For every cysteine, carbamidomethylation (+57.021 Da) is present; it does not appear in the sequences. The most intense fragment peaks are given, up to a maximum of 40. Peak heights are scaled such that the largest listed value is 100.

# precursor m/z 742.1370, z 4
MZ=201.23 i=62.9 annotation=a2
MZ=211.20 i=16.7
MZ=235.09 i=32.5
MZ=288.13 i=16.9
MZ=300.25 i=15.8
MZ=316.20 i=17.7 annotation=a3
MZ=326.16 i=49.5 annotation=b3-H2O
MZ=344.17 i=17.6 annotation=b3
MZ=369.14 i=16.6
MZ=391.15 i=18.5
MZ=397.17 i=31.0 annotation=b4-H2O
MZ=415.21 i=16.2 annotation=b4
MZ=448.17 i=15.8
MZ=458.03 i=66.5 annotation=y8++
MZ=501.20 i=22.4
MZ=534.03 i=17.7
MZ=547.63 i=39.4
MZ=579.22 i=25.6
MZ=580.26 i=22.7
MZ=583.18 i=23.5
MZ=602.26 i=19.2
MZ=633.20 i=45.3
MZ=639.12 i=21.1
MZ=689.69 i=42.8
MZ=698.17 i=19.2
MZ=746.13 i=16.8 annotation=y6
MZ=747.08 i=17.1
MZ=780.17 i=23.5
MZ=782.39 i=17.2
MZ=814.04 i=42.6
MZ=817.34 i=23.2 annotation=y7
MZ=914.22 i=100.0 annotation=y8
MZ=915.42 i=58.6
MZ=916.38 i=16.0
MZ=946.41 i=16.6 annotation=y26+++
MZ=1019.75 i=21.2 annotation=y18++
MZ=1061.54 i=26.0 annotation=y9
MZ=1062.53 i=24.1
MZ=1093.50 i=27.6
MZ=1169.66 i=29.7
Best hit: EVDALTGEILGDRDHVAIFPASHFVTR - fairly confident
Chemical formula: C132H205N37O41 | Monoisotopic mass: 2964.5094 Da | Mass error: +3.2 ppm | Organism: Bacillus subtilis | Neutral mass: 2964.519 Da | Residues whose order the peaks leave open: V2-D3, L5-I9, L10-I18, S22-R27

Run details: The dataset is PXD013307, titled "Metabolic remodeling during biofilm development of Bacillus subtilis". The sample comes from Bacillus subtilis subsp. subtilis NCIB 3610 = ATCC 6051 = DSM 10. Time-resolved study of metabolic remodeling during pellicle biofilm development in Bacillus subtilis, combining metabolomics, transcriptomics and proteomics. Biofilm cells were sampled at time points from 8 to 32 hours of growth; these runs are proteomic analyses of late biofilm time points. Experimental condition: strain: NCIB 3610; material: pellicle biofilm cells; time: 28 h. Protein digestion was performed with trypsin. Fragmentation | HCD. Fragment tolerance: 0.5 m/z.